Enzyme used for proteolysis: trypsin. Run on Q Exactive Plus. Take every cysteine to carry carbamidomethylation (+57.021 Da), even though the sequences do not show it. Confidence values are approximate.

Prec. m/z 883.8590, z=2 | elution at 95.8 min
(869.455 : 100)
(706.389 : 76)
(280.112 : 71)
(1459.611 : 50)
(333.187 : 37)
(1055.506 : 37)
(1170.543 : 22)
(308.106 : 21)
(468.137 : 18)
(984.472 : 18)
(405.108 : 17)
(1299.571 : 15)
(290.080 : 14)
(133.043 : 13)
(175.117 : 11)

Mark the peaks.
869.46 (y7), 706.39 (y6), 280.11 (a2), 1459.61 (y12), 333.19 (y3), 1055.51 (y9), 1170.54 (y10), 308.11 (b2), 468.14 (b3), 984.47 (y8), 405.11 (internal-CED), 1299.57 (y11), 290.08 (internal-CE), 133.04 (a1), 175.12 (y1)

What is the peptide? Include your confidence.
  CFCEDADYPYLGTR (confidence 99%)

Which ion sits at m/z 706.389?
The signal at m/z 706.389 corresponds to y6, namely the last 6 residues (PYLGTR), charge 1+.

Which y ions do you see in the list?
y1, y3, y6, y7, y8, y9, y10, y11 and y12.

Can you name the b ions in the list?
b2 and b3.